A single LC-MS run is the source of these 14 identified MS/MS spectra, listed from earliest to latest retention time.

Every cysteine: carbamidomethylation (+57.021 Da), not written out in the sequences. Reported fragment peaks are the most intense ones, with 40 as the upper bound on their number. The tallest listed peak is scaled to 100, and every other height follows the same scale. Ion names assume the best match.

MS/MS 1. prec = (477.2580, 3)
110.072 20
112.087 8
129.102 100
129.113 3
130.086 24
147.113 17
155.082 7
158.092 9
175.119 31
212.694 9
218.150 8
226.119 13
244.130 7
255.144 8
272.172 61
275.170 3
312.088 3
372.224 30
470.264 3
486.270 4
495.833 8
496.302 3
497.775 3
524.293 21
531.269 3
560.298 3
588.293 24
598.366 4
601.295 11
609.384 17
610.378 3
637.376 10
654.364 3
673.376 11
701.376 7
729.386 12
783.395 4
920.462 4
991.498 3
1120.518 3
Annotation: 112.087 (imm R-NH3), 129.102 (y1-H2O), 129.113 (imm R), 130.086 (y1-NH3), 147.113 (y1), 218.150 (y2), 226.119 (internal PGA), 275.170 (y3), 372.224 (y4), 486.270 (y5), 524.293 (b5-CH4SO), 531.269 (b4), 560.298 (a5), 588.293 (b5), 601.295 (y6), 637.376 (b6-CH4SO), 701.376 (b6), 729.386 (y7)
Sequence: M[+15.9949]RLNGIKDNPGAK - confident, 99%
Molecular formula: C59H104N20O19S; Calculated mass: 1428.7507 Da; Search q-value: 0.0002; Stretches of unproven order: M1-N4

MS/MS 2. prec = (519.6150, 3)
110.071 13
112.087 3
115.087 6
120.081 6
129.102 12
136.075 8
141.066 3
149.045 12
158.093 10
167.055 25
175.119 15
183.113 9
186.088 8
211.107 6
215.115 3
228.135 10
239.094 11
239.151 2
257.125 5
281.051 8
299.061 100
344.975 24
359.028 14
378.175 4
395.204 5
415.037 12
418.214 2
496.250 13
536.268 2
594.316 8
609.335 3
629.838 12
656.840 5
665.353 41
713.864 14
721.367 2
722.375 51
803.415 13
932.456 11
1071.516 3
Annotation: 110.071 (imm H), 112.087 (imm R-NH3), 136.075 (imm Y), 158.093 (y1-NH3), 175.119 (y1), 186.088 (internal NA), 211.107 (b2-NH3), 215.115 (y2-NH3), 228.135 (b2), 257.125 (internal NAA), 378.175 (y3-NH3), 395.204 (y3), 496.250 (y4), 536.268 (y9-NH3++), 594.316 (y10++), 609.335 (y5), 629.838 (y11++), 656.840 (y12-NH3++), 665.353 (y12++), 713.864 (y13-NH3++), 722.375 (y13++), 803.415 (y7), 932.456 (y8)
Sequence: INAAVREHGLTYGR - confident, 99%
Molecular formula: C67H109N23O20; Calculated mass: 1555.8219 Da; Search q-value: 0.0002; Stretches of unproven order: V5-R6, H8-G9, Y12-G13

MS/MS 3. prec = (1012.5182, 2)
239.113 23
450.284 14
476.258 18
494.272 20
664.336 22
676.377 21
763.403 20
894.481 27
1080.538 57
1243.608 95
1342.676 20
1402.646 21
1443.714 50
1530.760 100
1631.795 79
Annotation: 239.113 (internal HT), 450.284 (y3), 476.258 (b5-H2O), 494.272 (b5), 664.336 (b7-H2O), 676.377 (y5), 763.403 (b8-H2O), 894.481 (y7), 1080.538 (y9), 1243.608 (y10), 1342.676 (y11), 1443.714 (y12), 1530.760 (y13), 1631.795 (y14)
Sequence: VGVHTSTVYGEFAPEFRK - confident, 99%
Molecular formula: C93H138N24O27; Calculated mass: 2023.0163 Da; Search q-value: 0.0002; Stretches of unproven order: V1-H4, G10-E11, F12-A13, P14-E15, F16-K18

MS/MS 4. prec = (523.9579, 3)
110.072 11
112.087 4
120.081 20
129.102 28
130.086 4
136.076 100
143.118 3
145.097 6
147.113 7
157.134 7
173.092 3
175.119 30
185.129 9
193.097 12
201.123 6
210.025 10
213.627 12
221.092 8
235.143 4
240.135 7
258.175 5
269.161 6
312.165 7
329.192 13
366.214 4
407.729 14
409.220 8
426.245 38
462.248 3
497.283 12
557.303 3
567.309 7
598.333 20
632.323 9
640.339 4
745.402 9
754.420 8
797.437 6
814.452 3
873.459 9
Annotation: 112.087 (imm R-NH3), 120.081 (imm F), 145.097 (internal TA-CO), 157.134 (internal IA-CO), 173.092 (internal TA), 175.119 (y1), 185.129 (internal IA), 201.123 (internal VT), 213.627 (y4++), 312.165 (y3-NH3), 329.192 (y3), 409.220 (y4-NH3), 426.245 (y4), 497.283 (y5), 598.333 (y6), 632.323 (b6), 745.402 (b7), 754.420 (y8), 873.459 (b9)
Sequence: KPMAGFIAGVTAPPGR - confident, 99%
Molecular formula: C71H116N20O18S; Calculated mass: 1568.8497 Da; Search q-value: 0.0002; Stretches of unproven order: K1-F6, P14-G15

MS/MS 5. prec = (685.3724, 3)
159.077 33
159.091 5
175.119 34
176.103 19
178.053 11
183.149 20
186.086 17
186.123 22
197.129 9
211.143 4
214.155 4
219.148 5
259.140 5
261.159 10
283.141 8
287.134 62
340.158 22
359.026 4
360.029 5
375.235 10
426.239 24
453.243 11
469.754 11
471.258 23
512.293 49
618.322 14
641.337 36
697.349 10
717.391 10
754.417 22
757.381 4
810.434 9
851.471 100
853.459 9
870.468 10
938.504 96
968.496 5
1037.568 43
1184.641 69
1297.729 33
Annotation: 159.077 (b2), 175.119 (y1), 183.149 (internal PI-CO), 186.086 (internal GQ), 186.123 (internal GK), 211.143 (internal PI), 259.140 (a3), 261.159 (internal IF), 287.134 (b3), 375.235 (y3), 426.239 (y7++), 469.754 (y8++), 512.293 (y4), 641.337 (y5), 754.417 (y6), 757.381 (b8), 851.471 (y7), 870.468 (b9), 938.504 (y8), 1037.568 (y9), 1184.641 (y10), 1297.729 (y11)
Sequence: TGQIGDGKIFVSPIEHTVR - confident, 99%
Molecular formula: C91H148N26O28; Calculated mass: 2053.0956 Da; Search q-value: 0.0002; Stretches of unproven order: T1-G2, I4-K8, T17-V18

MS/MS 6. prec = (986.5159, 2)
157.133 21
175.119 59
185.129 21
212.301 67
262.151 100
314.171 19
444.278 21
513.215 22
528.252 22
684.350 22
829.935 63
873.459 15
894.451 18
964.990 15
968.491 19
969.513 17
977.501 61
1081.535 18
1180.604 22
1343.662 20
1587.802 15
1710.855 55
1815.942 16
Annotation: 157.133 (a2), 175.119 (y1), 185.129 (b2), 262.151 (y2), 314.171 (b3), 528.252 (y4), 684.350 (y5), 829.935 (y15++), 894.451 (y16++), 977.501 (precursor-H2O++), 1081.535 (y9-NH3), 1180.604 (y10-NH3), 1343.662 (y11-NH3)
Sequence: ALEAGGLYVLATERHESR - probable, 90%
Molecular formula: C85H138N26O28; Calculated mass: 1971.0174 Da; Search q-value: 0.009; Stretches of unproven order: A1-L2, A4-E13, H15-E16

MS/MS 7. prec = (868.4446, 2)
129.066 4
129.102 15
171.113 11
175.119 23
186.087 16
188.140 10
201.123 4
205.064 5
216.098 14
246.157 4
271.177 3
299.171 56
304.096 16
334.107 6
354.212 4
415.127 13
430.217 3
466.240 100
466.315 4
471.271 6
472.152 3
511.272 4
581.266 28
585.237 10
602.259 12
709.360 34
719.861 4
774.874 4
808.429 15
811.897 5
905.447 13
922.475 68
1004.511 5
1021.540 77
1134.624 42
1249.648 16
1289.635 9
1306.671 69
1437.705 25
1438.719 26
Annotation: 171.113 (b2), 175.119 (y1), 186.087 (internal GQ), 246.157 (y2), 271.177 (a3), 299.171 (b3), 304.096 (internal MGD), 466.240 (y4), 511.272 (y9++), 581.266 (y5), 585.237 (b6-NH3), 602.259 (b6), 709.360 (y6), 774.874 (y14-NH3++), 808.429 (y7), 811.897 (y15++), 905.447 (y8-NH3), 922.475 (y8), 1004.511 (y9-NH3), 1021.540 (y9), 1134.624 (y10), 1249.648 (y11), 1289.635 (y12-NH3), 1306.671 (y12), 1437.705 (y13), 1438.719 (y13 isotope)
Sequence: LGQMGDIVNVKDGYAR - confident, 99%
Molecular formula: C74H122N22O24S; Calculated mass: 1734.8723 Da; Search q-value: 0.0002; Stretches of unproven order: G13-Y14

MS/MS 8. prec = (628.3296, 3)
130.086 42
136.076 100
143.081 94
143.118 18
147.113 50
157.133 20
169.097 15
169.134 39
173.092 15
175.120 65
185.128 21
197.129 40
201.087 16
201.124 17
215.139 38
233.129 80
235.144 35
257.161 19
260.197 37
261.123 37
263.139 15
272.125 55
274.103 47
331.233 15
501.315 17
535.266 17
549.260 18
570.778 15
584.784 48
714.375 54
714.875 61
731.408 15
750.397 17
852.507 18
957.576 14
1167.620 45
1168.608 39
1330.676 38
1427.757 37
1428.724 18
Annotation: 130.086 (y1-NH3), 136.076 (imm Y), 143.081 (b2), 147.113 (y1), 157.133 (internal LA-CO), 169.097 (internal AP), 173.092 (internal AE-CO), 185.128 (internal LA), 201.087 (internal AE), 233.129 (internal PY-CO), 260.197 (y2), 261.123 (internal PY), 272.125 (b3), 331.233 (y3), 714.375 (y11++), 714.875 (y11++ isotope), 852.507 (y7), 1167.620 (y9), 1330.676 (y10), 1427.757 (y11)
Sequence: AAELAPYWEERVHALK - confident, 99%
Molecular formula: C87H131N23O24; Calculated mass: 1881.9737 Da; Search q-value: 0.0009; Stretches of unproven order: L4-A5, W8-E9, E10-H13

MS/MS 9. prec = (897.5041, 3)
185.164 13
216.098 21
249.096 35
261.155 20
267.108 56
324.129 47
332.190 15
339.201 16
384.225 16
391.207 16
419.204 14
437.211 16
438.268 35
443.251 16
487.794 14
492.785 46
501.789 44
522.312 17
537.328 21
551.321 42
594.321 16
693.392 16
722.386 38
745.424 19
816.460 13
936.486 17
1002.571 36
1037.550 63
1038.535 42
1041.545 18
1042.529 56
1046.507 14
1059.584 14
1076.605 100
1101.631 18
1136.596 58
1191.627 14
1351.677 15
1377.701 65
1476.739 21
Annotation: 249.096 (b2-H2O), 261.155 (y2), 267.108 (b2), 324.129 (b3), 332.190 (y3), 339.201 (internal PGLA), 384.225 (internal PASK), 419.204 (b4-H2O), 437.211 (b4), 438.268 (internal PGLAV), 443.251 (b9-H2O++), 492.785 (b10-H2O++), 501.789 (b10++), 551.321 (b11++), 594.321 (y5), 693.392 (y6), 1002.571 (b10), 1059.584 (y10-NH3), 1076.605 (y10), 1101.631 (b11), 1191.627 (y11), 1377.701 (y13)
Sequence: EHGLKPGLAVVLVGEDPASKVYVANK - probable, 90%
Molecular formula: C122H200N32O36; Calculated mass: 2689.4803 Da; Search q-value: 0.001; Stretches of unproven order: E1-H2, K5-V10, L12-V13, G14-E15, P17-K20, Y22-V23, N25-K26

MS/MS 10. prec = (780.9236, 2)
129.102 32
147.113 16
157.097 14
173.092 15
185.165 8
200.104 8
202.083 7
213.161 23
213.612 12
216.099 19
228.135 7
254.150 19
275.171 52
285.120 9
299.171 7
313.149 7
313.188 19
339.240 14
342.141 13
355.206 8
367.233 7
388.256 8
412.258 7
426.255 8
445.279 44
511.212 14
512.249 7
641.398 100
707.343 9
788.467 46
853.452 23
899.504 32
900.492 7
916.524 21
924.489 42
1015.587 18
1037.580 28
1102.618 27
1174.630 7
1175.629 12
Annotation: 129.102 (a2), 147.113 (y1), 157.097 (b2), 202.083 (internal SN), 216.099 (internal NT), 228.135 (internal VQ), 254.150 (internal PVG), 275.171 (y3), 299.171 (internal GLGA), 367.233 (internal PVGL), 388.256 (y4), 445.279 (y5), 641.398 (y7), 788.467 (y8), 899.504 (y9-NH3), 916.524 (y9), 1015.587 (y10), 1102.618 (y11)
Sequence: VGSNTSVQFPVGLGAK - confident, 99%
Molecular formula: C69H113N19O22; Calculated mass: 1559.8308 Da; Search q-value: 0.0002; Stretches of unproven order: V1-G2, S3-T5, P10-V11, G14-A15

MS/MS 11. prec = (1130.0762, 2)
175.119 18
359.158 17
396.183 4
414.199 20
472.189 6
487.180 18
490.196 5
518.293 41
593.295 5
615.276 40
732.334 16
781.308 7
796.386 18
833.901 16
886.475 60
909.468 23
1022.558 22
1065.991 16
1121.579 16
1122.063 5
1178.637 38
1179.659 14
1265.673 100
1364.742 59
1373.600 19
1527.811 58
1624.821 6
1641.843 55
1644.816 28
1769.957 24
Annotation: 175.119 (y1), 359.158 (b4), 472.189 (b5-H2O), 490.196 (b5), 518.293 (y4), 732.334 (b7), 796.386 (y6), 909.468 (y7), 1022.558 (y8), 1178.637 (y10), 1265.673 (y11), 1364.742 (y12), 1527.811 (y13), 1624.821 (y14-NH3), 1641.843 (y14), 1769.957 (y15)
Sequence: ATEGMKNYVSGVILYDETIR - probable, 90%
Molecular formula: C99H159N25O33S; Calculated mass: 2258.1253 Da; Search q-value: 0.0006; Stretches of unproven order: A1-G4, G11-V12, Y15-D16, E17-I19

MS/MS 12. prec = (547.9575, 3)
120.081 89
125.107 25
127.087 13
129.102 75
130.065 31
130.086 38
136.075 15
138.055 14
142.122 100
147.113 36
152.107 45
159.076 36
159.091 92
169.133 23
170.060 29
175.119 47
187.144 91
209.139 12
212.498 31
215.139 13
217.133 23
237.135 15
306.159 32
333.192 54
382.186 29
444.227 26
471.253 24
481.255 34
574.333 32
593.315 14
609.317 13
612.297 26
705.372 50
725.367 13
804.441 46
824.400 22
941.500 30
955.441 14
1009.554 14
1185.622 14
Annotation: 120.081 (imm F), 129.102 (y1-H2O), 130.086 (y1-NH3), 147.113 (y1), 159.076 (internal TG), 159.091 (imm W), 187.144 (a2), 209.139 (internal HV-CO), 215.139 (b2), 237.135 (internal HV), 333.192 (y2), 382.186 (internal PFH), 444.227 (y3-NH3), 471.253 (y7++), 481.255 (internal PFHV), 574.333 (y4), 593.315 (y9++), 612.297 (internal PFHVM), 705.372 (y5), 804.441 (y6), 941.500 (y7), 1185.622 (y9)
Sequence: LTGANPFHVMIQWK - confident, 99%
Molecular formula: C77H116N20O18S; Calculated mass: 1640.8497 Da; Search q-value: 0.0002; Stretches of unproven order: L1-T2, G3-N5, P6-F7, I11-Q12

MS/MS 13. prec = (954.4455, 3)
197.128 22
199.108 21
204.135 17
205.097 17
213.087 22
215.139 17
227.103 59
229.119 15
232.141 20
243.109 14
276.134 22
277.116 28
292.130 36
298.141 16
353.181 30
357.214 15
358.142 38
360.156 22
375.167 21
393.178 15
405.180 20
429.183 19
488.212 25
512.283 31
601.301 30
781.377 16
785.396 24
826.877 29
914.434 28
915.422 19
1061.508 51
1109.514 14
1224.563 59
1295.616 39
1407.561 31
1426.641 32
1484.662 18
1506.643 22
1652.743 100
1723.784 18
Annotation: 197.128 (internal TL-H2O), 199.108 (internal PE-CO), 205.097 (internal GF), 215.139 (internal TL), 227.103 (internal PE), 229.119 (internal VE), 276.134 (b3), 277.116 (internal FE), 292.130 (internal AGY), 298.141 (internal APE), 357.214 (y3-H2O), 358.142 (internal PEM), 405.180 (b4), 429.183 (internal APEM), 488.212 (b5-H2O), 512.283 (y4), 601.301 (b6-H2O), 785.396 (y6), 826.877 (y13++), 914.434 (y7), 1061.508 (y8), 1224.563 (y9), 1295.616 (y10), 1426.641 (y11), 1652.743 (y13), 1723.784 (y14)
Sequence: AGFETLVEAGYAPEMAYFECLHEVK - probable, 90%
Molecular formula: C130H189N29O40S2; Calculated mass: 2860.3088 Da; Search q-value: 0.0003; Stretches of unproven order: A1-F3, T5-Y11, P13-E14, C20-L21, H22-K25

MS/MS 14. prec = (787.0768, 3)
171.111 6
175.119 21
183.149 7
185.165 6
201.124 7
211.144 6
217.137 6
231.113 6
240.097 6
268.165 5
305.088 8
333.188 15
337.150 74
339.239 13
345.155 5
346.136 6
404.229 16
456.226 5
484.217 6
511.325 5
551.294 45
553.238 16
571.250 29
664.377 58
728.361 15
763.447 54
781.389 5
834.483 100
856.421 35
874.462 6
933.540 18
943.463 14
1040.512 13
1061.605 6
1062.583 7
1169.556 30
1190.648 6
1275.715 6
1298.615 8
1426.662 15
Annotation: 171.111 (internal VA), 175.119 (y1), 183.149 (internal PL-CO), 211.144 (internal PL), 333.188 (y3), 337.150 (b3), 339.239 (internal PLK), 404.229 (y4), 456.226 (a4), 484.217 (b4), 551.294 (y5), 553.238 (b5-H2O), 571.250 (b5), 664.377 (y6), 728.361 (internal PLKMEE), 763.447 (y7), 781.389 (b7), 834.483 (y8), 933.540 (y9), 1040.512 (b9), 1061.605 (y10), 1169.556 (b10), 1190.648 (y11), 1298.615 (b11), 1426.662 (b12)
Sequence: [-17.0265]-QPQFSPLKMEEQVAVIFAGTR - confident, 99%
Molecular formula: C107H167N27O31S; Calculated mass: 2358.2042 Da; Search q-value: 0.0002; Stretches of unproven order: Q1-Q3, P6-L7, K8-M9, G19-T20

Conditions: The biological material was derived from Hyphomicrobium sp. MC8b. Differential label-free shotgun proteomics of the unsequenced dichloromethane-degrading bacterium Hyphomicrobium sp. MC8b grown with dichloromethane or methanol as sole carbon source (five biological replicates each in the study), searched against a pan-proteome database of 13 Hyphomicrobium genomes. The aim was to identify proteins needed for dichloromethane degradation, notably the DcmA dehalogenase. Experimental condition: strain: MC8b; material: cells; medium: mineral minimal medium; time: exponential phase; genome: PRJEB40967. Protein cleavage by trypsin. Which instrument? Q Exactive HF.